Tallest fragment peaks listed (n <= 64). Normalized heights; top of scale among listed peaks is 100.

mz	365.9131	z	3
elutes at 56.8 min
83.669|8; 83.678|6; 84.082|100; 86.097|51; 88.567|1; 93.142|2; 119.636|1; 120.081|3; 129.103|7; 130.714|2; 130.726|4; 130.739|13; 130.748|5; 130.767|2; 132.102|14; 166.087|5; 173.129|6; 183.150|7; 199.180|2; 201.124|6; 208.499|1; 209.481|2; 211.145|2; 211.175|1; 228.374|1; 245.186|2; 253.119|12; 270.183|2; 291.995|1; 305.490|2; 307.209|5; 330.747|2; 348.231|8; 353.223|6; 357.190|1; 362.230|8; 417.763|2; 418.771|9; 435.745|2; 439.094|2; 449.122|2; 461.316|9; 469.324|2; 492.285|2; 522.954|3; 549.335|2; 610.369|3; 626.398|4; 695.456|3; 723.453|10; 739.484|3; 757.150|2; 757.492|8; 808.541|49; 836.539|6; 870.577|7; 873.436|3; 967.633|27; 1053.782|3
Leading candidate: KPLDRKLIL (90%)
PTMs: none
Elemental formula: C51H94N14O12
Theoretical neutral mass: 1094.7176 Da
Precursor mass error: -0.1 ppm
Bond coverage: 6 of 8
Neutral mass: 1094.717 Da
Residues the ladder does not order: D4-R5, K6-L7
Ions assigned:
mz,ion
84.082,imm. K-17
86.097,imm. L/I
967.633,y8
132.102,y1
723.453,int(PLDRKL)
757.492,y6
870.577,y7
610.369,b5
739.484,y6-18
245.186,y2
417.763,b7-17^2

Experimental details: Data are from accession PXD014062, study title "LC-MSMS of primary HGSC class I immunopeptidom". Organism of origin: Homo sapiens. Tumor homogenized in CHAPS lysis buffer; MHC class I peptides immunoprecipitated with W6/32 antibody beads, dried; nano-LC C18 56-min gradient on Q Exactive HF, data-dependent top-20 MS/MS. Sample details: material: ovarian tumor tissue; clinical group: high-grade serous ovarian carcinoma; extract: MHC class I immunoprecipitated peptides (W6/32). Digestion: none; peptides measured without protease treatment. The spectra were recorded on Q Exactive HF.